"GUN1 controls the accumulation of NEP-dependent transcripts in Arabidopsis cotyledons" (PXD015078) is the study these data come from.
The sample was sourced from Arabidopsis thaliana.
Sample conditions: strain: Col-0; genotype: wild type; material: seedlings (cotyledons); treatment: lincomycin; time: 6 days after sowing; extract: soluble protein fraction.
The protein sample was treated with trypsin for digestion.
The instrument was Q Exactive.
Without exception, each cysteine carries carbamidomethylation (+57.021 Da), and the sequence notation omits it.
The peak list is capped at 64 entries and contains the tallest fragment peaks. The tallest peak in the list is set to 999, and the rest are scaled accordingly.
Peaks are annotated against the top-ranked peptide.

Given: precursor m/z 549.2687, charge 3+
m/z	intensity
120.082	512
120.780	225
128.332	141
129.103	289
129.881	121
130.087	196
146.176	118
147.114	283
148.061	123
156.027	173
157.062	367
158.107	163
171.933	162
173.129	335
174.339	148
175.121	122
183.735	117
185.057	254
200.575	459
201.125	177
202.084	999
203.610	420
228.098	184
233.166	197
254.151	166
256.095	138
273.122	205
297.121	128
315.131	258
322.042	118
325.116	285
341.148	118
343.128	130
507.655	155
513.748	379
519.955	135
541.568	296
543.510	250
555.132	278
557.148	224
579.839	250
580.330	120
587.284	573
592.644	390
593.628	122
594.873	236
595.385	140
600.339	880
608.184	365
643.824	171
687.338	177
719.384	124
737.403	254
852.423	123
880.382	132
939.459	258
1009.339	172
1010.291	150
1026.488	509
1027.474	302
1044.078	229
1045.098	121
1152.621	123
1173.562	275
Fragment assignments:
m/z 147.11: y1
m/z 600.34: y5
m/z 737.40: y6
m/z 852.42: y7
m/z 939.46: y8
m/z 1026.49: y9
m/z 513.75: y9(2+)
m/z 1173.56: y10
m/z 587.28: y10(2+)
m/z 643.82: y11(2+)
m/z 687.34: y12(2+)
m/z 202.08: b2
m/z 273.12: b3
m/z 129.10: y1-18
m/z 130.09: y1-17
m/z 719.38: y6-18
m/z 185.06: b2-17
m/z 256.10: b3-17
m/z 343.13: b4-17
m/z 173.13: internal SL-28
m/z 201.13: internal SL
m/z 341.15: internal PEN
m/z 120.08: F immonium
Candidates: {"SNASLFSSDHPENIK": "confident, 99%"}
PTMs: none
Chemical formula: C70H108N20O26
Backbone bonds with an ion: 10 of 14
Measured neutral mass: 1644.784 Da